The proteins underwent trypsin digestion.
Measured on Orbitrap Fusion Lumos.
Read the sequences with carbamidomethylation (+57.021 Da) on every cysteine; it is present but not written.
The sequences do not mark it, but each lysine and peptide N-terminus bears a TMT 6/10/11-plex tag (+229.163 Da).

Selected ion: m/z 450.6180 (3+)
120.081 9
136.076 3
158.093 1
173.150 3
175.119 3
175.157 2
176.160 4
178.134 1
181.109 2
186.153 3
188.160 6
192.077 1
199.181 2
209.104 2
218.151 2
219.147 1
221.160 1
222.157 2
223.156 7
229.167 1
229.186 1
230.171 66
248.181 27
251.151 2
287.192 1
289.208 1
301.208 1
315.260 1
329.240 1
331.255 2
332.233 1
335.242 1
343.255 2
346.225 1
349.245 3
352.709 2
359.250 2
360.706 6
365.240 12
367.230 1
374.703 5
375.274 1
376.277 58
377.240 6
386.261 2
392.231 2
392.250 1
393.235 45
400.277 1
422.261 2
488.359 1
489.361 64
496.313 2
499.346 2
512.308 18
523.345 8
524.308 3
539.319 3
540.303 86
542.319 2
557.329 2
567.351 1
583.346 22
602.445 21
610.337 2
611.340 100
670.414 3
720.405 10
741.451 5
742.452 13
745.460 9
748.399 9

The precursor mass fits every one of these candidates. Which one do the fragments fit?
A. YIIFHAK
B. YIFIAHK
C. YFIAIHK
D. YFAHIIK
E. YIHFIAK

It's D: YFAHIIK. b and y ions matched: 2 for A, 2 for B, 3 for C, 8 for D and 2 for E.

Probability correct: 99%
Peak labels: 120.081 = imm(F); 136.076 = imm(Y); 181.109 = AH-CO internal; 209.104 = AH internal; 223.156 = HI-CO internal; 230.171 = cleaved tag; 251.151 = HI internal; 359.250 = y1-NH3; 365.240 = a1; 374.703 = b4^2+; 376.277 = y1; 393.235 = b1; 489.361 = y2; 512.308 = a2; 540.303 = b2; 583.346 = a3; 602.445 = y3; 611.340 = b3; 720.405 = a4; 748.399 = b4